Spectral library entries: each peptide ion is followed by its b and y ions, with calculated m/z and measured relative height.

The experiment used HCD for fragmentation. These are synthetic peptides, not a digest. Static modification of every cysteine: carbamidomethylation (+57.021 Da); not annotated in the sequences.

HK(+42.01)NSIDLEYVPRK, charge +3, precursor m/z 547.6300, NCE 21
331.703, 18% y5 2+; 369.182, 47% b6 2+; 396.224, 15% y6 2+;
400.267, 57% y3; 425.725, 19% b7 2+; 452.766, 48% y7 2+;
490.246, 12% b8 2+; 499.335, 32% y4; 510.280, 37% y8 2+;
571.777, 39% b9 2+; 662.398, 100% y5; 667.359, 39% y11 2+;
737.358, 86% b6; 752.412, 48% y12 2+; 791.441, 37% y6;
850.442, 43% b7; 979.484, 57% b8; 1142.548, 15% b9

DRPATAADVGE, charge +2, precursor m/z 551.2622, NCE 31
148.060, 23% y1; 205.082, 54% y2; 272.135, 4% b2;
304.150, 7% y3; 306.659, 2% b6 2+; 342.177, 6% b7 2+;
399.691, 12% b8 2+; 440.225, 3% b4; 449.225, 2% b9 2+;
477.736, 1% b10 2+; 541.273, 5% b5; 612.310, 11% b6;
683.347, 14% b7; 798.374, 100% b8; 897.442, 34% b9;
954.464, 14% b10

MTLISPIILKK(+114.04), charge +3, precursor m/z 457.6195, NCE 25
233.095, 52% b2; 251.671, 2% y3 2+; 261.156, 13% y1;
308.213, 8% y4 2+; 346.180, 15% b3; 364.755, 2% y5 2+;
389.251, 25% y2; 413.281, 100% y6 2+; 456.797, 71% y7 2+;
459.264, 7% b4; 502.335, 63% y3; 513.340, 11% y8 2+;
546.296, 24% b5; 569.882, 10% y9 2+; 615.419, 95% y4;
620.405, 9% y10 2+; 643.348, 20% b6; 728.503, 16% y5;
756.432, 16% b7; 825.556, 52% y6; 869.516, 1% b8;
912.588, 56% y7; 1025.672, 11% y8

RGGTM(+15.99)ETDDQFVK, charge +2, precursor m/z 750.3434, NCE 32
147.113, 75% y1; 246.181, 58% y2; 393.250, 25% y3;
490.193, 33% b9 2+; 521.308, 42% y4; 554.222, 25% b10 2+;
627.756, 33% b11 2+; 636.335, 33% y5; 648.277, 25% b6;
749.325, 17% b7; 751.362, 25% y6; 864.352, 50% b8;
979.379, 75% b9; 1107.437, 100% b10; 1254.505, 67% b11;
1353.574, 25% b12